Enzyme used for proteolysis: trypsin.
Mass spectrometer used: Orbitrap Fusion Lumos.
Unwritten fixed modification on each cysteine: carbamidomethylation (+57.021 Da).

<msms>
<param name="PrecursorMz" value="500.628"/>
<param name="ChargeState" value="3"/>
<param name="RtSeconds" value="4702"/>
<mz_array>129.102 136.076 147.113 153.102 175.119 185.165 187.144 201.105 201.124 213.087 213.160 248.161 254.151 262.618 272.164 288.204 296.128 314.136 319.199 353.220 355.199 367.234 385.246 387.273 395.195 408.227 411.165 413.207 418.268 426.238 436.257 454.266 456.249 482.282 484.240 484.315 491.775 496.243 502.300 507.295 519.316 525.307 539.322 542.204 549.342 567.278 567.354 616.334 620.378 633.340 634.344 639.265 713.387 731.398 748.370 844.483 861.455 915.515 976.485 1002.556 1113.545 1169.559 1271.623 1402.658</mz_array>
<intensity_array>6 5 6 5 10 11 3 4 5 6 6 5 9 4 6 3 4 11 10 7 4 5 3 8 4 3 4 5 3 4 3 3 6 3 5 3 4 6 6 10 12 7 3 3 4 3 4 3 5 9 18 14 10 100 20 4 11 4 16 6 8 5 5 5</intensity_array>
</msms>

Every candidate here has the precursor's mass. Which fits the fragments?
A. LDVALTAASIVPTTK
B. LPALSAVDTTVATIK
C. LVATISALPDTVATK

C - LVATISALPDTVATK. Matched b and y ions per candidate: 2 for A, 1 for B and 12 for C.

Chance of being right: 0.99
Ion assignments: 129.102 [y1-H2O], 147.113 [y1], 185.165 [a2], 201.124 [y4-NH3++], 213.087 [internal PD], 213.160 [b2], 248.161 [y2], 254.151 [internal VAT-H2O], 272.164 [internal VAT], 296.128 [internal PDT-H2O], 314.136 [internal PDT], 319.199 [y3], 367.234 [b4-H2O], 385.246 [b4], 413.207 [internal PDTV], 418.268 [y4], 484.240 [internal PDTVA], 519.316 [y5], 567.354 [b6-H2O], 616.334 [y6-H2O], 634.344 [y6], 713.387 [y7-H2O], 731.398 [y7], 844.483 [y8], 915.515 [y9], 1002.556 [y10]